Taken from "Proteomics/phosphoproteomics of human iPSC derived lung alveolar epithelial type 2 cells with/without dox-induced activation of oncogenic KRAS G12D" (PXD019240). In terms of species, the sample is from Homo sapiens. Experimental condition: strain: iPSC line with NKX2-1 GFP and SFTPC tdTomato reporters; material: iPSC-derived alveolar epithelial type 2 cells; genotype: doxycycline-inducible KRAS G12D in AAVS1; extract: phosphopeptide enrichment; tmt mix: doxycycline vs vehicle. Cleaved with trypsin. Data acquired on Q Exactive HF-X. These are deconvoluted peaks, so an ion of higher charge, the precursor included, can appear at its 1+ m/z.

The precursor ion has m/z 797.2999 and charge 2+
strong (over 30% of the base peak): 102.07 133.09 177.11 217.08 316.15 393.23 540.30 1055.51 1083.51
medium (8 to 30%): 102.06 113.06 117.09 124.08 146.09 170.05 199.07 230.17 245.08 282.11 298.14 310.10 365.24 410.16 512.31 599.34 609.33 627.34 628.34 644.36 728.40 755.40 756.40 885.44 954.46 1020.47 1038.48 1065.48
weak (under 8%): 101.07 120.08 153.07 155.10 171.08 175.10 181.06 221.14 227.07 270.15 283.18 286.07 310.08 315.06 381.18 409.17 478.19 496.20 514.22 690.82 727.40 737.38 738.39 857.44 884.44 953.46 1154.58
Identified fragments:
315.06	y2
393.23	b1
540.30	b2
627.34	b3
755.40	b4
884.44	b5
217.08	y2-H3PO4
316.15	y3-H3PO4
609.33	b3-H2O
737.38	b4-H2O
953.46	b6-H3PO4
365.24	a1
512.31	a2
599.34	a3
727.40	a4
101.07	imm. Q
102.06	imm. E
120.08	imm. F
230.17	whole tag
Interpretation: [TMT6plex]-YFSQES[Phospho]EVS[Phospho]E
Confidence in the match: very strong, 99%
Formula: C60[13C]4H95N12[15N]O30P2; Calculated monoisotopic mass: 1592.5888 Da; Matched intensity: 35%; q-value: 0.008; Protein: Keratin, type II cytoskeletal 80 (KRT80, Q6KB66); Location: 443-452; Protein's organism: Homo sapiens; Measured neutral mass: 1592.585 Da; Residues whose order the peaks leave open: S6-V8, S9-E10